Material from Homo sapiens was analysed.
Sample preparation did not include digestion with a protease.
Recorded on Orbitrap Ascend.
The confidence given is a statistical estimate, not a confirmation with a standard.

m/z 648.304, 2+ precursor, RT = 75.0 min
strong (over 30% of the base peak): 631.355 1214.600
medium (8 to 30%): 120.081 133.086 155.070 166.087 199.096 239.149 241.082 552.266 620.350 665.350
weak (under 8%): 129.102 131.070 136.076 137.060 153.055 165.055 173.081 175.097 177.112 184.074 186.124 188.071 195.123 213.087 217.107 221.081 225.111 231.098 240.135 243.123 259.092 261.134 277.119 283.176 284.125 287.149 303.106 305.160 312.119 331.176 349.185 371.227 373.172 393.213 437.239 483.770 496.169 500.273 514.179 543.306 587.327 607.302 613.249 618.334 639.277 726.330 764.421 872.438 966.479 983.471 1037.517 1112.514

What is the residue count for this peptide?
11 residues long.

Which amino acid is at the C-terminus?
It is phenylalanine (F).

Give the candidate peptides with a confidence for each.
EEASDVIKEEF
Confidence in the match: confident

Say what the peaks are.
y1 (166.09), y4 (552.27), y5 (665.35), y6 (764.42), y8 (966.48), y9 (1037.52), b2 (259.09), b8 (872.44), y2-H2O (277.12), b2-H2O (241.08), b3-H2O (312.12), b5-H2O (514.18), b6-H2O (613.25), b7-H2O (726.33), b9-H2O (983.47), b10-H2O (1112.51), a2 (231.10), internal IKE (371.23), internal ASDV (373.17), internal IKEE (500.27), imm. F (120.08)

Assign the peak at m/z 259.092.
The ion at m/z 259.092 is b2, corresponding to the first 2 residues (EE), charge 1+.